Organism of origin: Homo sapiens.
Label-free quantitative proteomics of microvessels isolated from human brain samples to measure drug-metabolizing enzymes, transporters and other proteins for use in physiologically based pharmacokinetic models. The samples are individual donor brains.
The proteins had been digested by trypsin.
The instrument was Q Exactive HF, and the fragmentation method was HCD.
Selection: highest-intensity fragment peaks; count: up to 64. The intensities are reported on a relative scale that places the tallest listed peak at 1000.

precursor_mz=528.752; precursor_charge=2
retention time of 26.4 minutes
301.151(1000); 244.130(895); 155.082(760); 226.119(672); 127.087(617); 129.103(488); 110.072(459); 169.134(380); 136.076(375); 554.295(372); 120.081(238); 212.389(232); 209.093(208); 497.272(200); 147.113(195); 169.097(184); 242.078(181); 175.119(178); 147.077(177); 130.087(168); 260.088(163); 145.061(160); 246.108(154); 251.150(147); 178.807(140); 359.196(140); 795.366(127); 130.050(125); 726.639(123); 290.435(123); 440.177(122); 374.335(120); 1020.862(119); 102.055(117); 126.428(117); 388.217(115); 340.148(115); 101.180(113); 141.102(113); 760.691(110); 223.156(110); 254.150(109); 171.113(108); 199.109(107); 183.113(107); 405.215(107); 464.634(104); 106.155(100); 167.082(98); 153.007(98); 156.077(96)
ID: GSDGSVGPVGPAG
Confidence: 99%
Modified residues: none; Matched intensity: 35%; Bonds covered: 7 of 12; Source protein: Collagen alpha-2(I) chain (COL1A2, P08123); Precursor neutral mass: 1055.489 Da; Termini: one end was not made by the enzyme
Fragment matches:
147.077 y_2
244.130 y_3
301.151 y_4
497.272 y_6
554.295 y_7
145.061 b_2
260.088 b_3
226.119 y_3-H2O
242.078 b_3-H2O
795.366 b_10-H2O
254.150 int(VGP)